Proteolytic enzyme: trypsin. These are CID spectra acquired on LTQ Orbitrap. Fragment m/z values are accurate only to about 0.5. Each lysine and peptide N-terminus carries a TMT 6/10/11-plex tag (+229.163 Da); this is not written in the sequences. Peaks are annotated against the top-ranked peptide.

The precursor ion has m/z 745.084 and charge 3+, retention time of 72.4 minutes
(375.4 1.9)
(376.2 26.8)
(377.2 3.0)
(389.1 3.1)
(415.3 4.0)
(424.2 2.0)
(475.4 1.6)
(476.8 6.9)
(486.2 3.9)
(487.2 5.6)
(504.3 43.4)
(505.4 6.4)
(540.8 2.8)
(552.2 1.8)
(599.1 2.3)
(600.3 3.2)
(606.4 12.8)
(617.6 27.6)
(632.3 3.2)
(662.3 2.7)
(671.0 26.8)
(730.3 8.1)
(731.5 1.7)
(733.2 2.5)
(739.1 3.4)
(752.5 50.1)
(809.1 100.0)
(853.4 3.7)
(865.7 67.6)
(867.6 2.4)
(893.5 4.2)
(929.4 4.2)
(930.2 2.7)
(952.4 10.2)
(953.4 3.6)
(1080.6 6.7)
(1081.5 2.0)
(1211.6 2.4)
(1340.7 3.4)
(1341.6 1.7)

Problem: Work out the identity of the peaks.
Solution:
376.2,y1+
377.2,y1+ M+1
415.3,b2+
476.8,b7++
486.2,y2-H2O+
487.2,y2-NH3+
504.3,y2+
505.4,y2+ M+1
540.8,b8++
600.3,y3-NH3+
606.4,b9++
632.3,y8-H2O++
671.0,b10++
730.3,y4+
752.5,b11++
809.1,b12++
853.4,b6+
865.7,b13++
893.5,y5+
929.4,b14++
952.4,b7+
953.4,b7+ M+1
1080.6,b8+
1081.5,b8+ M+1
1211.6,b9+
1340.7,b10+
1341.6,b10+ M+1

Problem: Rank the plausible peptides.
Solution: GQPNLNVQMEYLLQK
Conf.: 99%

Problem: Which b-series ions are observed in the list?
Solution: b2, b6, b7, b8, b9, b10, b11, b12, b13 and b14.